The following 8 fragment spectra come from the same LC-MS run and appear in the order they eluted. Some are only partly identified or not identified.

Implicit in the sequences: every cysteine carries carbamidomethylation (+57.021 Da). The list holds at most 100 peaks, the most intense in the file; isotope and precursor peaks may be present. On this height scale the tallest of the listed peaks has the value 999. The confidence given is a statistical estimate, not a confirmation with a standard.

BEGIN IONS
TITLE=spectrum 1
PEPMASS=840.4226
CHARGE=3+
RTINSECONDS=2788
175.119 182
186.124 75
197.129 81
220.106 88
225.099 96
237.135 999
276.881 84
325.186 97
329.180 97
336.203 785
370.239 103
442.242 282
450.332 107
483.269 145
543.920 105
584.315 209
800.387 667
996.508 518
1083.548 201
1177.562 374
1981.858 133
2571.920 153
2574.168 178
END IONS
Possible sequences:
1) VHVFPVQEDGSLQSPVSEAAHTGK, probability 90%
Cleavages seen: 8 of 23
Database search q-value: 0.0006
Neutral mass: 2518.246 Da
Fragment matches:
- 186.124: y(2)-H2O
- 197.129: int(PV)
- 237.135: b(2)
- 325.186: int(PVQ)
- 329.180: int(SLQ)
- 336.203: b(3)
- 442.242: y(4)
- 483.269: b(4)
- 584.315: y(6)
- 800.387: y(8)
- 996.508: y(10)
- 1083.548: y(11)
- 1177.562: b(11)-H2O

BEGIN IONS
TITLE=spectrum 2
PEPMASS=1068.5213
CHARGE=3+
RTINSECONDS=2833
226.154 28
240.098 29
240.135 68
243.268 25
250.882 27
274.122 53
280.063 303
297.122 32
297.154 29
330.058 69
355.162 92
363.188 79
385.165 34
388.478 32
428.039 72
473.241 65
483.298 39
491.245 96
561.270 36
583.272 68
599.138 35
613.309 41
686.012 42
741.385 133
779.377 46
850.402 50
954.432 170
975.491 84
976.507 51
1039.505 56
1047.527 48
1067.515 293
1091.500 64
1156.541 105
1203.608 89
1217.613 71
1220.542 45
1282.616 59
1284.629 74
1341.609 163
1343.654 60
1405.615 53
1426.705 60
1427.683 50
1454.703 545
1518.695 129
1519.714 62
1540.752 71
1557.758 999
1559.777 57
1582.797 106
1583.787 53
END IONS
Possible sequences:
1) ICSM(+15.99)LRQGEEQGLKPAADLDFSHIQSEK, probability 90%
Cleavages seen: 11 of 27
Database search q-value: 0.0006
Neutral mass: 3202.542 Da
Fragment matches:
- 226.154: int(KP)
- 240.135: int(PAA)
- 274.122: b(2)
- 355.162: int(PAAD)
- 363.188: y(3)
- 473.241: y(4)-H2O
- 491.245: y(4)
- 583.272: int(PAADLD)
- 741.385: y(6)
- 779.377: y(14) 2+
- 975.491: y(8)
- 1091.500: b(9)
- 1156.541: b(10)-CH4SO
- 1203.608: y(10)
- 1220.542: b(10)
- 1405.615: b(12)
- 1454.703: b(13)-CH4SO
- 1518.695: b(13)
- 1557.758: y(14)
- 1582.797: b(14)-CH4SO

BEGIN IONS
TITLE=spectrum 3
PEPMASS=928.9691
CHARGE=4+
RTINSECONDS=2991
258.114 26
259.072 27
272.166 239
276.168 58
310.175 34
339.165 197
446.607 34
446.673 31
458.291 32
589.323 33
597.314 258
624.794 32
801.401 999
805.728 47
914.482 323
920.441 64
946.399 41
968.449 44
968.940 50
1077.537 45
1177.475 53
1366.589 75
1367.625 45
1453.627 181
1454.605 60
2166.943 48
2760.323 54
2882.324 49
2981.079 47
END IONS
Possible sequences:
1) QLESM(+15.99)QGPSVTVNHQKVIQLSSNNYLGFTSHPR, probability 60%
Neutral mass: 3711.847 Da
Fragment matches:
- 597.314: y(5)
- 801.401: y(7)
- 914.482: y(8)
- 1077.537: y(9)

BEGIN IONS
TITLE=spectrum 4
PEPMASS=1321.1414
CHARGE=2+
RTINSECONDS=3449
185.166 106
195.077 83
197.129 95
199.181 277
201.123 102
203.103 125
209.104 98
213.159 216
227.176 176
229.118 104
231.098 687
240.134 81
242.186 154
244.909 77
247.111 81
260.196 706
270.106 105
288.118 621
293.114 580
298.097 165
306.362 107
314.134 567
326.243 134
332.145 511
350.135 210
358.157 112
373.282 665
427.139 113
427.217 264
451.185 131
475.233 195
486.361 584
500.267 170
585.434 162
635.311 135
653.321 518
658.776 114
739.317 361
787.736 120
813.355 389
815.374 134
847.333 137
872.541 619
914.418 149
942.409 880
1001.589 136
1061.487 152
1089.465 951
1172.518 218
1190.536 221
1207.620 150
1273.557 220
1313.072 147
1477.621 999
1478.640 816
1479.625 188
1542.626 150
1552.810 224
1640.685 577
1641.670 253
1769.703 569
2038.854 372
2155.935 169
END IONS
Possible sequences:
1) TETIAHCEFTTGEYEGTEVILLK, probability 99%
Cleavages seen: 13 of 22
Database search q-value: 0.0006
Neutral mass: 2640.268 Da
Fragment matches:
- 185.166: int(VI-CO)
- 199.181: int(IL-CO)
- 201.123: int(EV-CO)
- 203.103: a(2)
- 209.104: int(AH)
- 213.159: int(VI)
- 227.176: int(IL)
- 229.118: int(EV)
- 231.098: b(2)
- 242.186: y(2)-H2O
- 260.196: y(2)
- 270.106: int(TGE-H2O)
- 288.118: int(TGE)
- 293.114: int(EY)
- 298.097: int(HC)
- 314.134: b(3)-H2O
- 326.243: int(VIL)
- 332.145: b(3)
- 350.135: int(GEY)
- 373.282: y(3)
- 427.139: int(HCE)
- 427.217: b(4)-H2O
- 451.185: int(TGEY)
- 486.361: y(4)
- 585.434: y(5)
- 635.311: b(6)-H2O
- 653.321: b(6)
- 739.317: b(13) 2+
- 813.355: b(7)
- 872.541: y(8)
- 942.409: b(8)
- 1001.589: y(9)
- 1089.465: b(9)
- 1172.518: b(10)-H2O
- 1273.557: b(11)-H2O
- 1477.621: b(13)
- 1552.810: y(14)
- 1640.685: b(14)
- 1769.703: b(15)
- 2038.854: b(18)-H2O
- 2155.935: b(19)

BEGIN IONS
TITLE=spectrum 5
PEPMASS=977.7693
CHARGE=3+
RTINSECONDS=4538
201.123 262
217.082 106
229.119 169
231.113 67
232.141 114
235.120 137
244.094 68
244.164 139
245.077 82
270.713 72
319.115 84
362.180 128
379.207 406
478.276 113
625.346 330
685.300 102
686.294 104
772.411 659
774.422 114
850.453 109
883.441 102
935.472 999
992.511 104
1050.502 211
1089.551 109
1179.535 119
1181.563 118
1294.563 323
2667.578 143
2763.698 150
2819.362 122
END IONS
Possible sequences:
1) FGQQPHTSFDYTDLDEDYFFVFGR, probability 90%
Cleavages seen: 9 of 23
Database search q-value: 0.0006
Neutral mass: 2930.286 Da
Fragment matches:
- 201.123: int(DL-CO)
- 217.082: int(TD)
- 229.119: int(DL)
- 232.141: y(2)
- 235.120: int(PH)
- 245.077: int(DE)
- 362.180: y(3)-NH3
- 379.207: y(3)
- 478.276: y(4)
- 625.346: y(5)
- 772.411: y(6)
- 935.472: y(7)
- 1050.502: y(8)
- 1179.535: y(9)
- 1294.563: y(10)

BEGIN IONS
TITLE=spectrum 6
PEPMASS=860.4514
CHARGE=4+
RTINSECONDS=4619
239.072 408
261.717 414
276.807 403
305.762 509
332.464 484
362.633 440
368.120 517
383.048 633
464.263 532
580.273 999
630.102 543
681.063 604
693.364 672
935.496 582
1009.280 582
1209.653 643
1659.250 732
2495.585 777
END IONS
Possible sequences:
1) LVDHDIIEILETKHTVEQNMYQLSKELSI, probability 60%
Neutral mass: 3437.776 Da
Fragment matches:
- 368.120: int(DHD)
- 580.273: b(5)
- 693.364: b(6)
- 935.496: b(8)

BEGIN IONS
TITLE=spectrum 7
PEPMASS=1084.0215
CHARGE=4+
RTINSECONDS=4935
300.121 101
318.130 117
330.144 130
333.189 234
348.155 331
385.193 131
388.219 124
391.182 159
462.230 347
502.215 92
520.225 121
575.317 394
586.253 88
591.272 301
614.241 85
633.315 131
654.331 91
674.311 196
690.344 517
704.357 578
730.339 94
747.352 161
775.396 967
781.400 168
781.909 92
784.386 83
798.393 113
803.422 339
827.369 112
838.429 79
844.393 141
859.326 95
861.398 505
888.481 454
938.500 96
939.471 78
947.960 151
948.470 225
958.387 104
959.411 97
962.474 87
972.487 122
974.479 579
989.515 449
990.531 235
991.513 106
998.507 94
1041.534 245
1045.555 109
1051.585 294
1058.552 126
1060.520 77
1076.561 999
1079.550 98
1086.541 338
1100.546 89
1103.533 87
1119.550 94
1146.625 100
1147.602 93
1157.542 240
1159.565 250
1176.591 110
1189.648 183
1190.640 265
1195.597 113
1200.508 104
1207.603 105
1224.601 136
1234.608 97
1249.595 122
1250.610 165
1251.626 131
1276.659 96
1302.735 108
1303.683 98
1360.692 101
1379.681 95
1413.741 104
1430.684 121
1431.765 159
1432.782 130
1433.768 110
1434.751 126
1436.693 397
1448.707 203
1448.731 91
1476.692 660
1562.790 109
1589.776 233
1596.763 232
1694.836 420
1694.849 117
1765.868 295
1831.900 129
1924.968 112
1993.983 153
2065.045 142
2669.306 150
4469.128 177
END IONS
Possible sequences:
1) YTTIQNWANNVYNLVTKRTVCEENATMEWIDGNIGSK, probability 60%
Neutral mass: 4332.057 Da
Fragment matches:
- 348.155: b(3)-H2O
- 575.317: y(6)
- 690.344: y(7)
- 803.422: y(8)
- 972.487: y(9)-NH3
- 989.515: y(9)
- 1100.546: y(10)-H2O
- 1190.640: b(20) 2+
- 1249.595: y(11)
- 1765.868: b(29) 2+
- 2669.306: b(22)

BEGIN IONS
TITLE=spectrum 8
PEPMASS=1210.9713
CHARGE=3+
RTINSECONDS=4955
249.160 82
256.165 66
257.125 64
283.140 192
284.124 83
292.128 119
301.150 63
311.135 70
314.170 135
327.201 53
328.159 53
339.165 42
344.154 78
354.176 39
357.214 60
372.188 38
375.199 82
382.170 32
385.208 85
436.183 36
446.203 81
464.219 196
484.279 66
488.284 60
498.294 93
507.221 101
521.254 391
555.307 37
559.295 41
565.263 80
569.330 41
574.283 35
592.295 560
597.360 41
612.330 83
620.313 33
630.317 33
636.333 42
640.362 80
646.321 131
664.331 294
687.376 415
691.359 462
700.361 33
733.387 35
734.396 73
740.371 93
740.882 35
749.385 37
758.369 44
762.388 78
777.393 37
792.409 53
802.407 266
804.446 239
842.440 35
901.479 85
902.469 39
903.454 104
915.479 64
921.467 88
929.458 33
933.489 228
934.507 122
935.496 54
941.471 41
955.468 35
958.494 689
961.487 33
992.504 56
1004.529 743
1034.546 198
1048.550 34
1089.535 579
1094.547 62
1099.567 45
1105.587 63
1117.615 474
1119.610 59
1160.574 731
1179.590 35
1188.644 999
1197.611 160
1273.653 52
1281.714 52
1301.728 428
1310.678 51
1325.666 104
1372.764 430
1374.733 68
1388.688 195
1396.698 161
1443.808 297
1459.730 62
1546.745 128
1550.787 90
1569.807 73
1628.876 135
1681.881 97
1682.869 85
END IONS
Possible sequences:
1) DGKYTVKELYQATAIYSANAAAIAIAEIVAGSETK, probability 99%
Cleavages seen: 23 of 34
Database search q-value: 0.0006
Neutral mass: 3629.892 Da
Fragment matches:
- 256.165: int(AAI)
- 257.125: int(ANA)
- 283.140: b(3)-H2O
- 284.124: b(3)-NH3
- 292.128: int(YQ)
- 301.150: b(3)
- 314.170: int(IAE)
- 327.201: int(AAAI)
- 328.159: int(ANAA)
- 344.154: int(SANA)
- 357.214: int(VKE)
- 372.188: int(QATA)
- 385.208: int(AIAE)
- 436.183: int(YSAN)
- 446.203: b(4)-H2O
- 464.219: b(4)
- 521.254: y(5)
- 565.263: b(5)
- 574.283: y(6)-H2O
- 592.295: y(6)
- 636.333: a(6)
- 646.321: b(6)-H2O
- 664.331: b(6)
- 691.359: y(7)
- 740.371: b(13)-H2O 2+
- 740.882: b(13)-NH3 2+
- 749.385: b(13) 2+
- 804.446: y(8)
- 903.454: b(8)-H2O
- 915.479: y(9)-H2O
- 921.467: b(8)
- 933.489: y(9)
- 1004.529: y(10)
- 1034.546: b(9)
- 1094.547: b(20) 2+
- 1117.615: y(11)
- 1179.590: b(10)-H2O
- 1188.644: y(12)
- 1197.611: b(10)
- 1301.728: y(13)
- 1325.666: b(11)
- 1372.764: y(14)
- 1396.698: b(12)
- 1443.808: y(15)
- 1550.787: b(14)-H2O
- 1628.876: y(17)
- 1681.881: b(15)

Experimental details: Conditions of this sample: organism: Bacillus sp. The protein sample was treated with trypsin for digestion.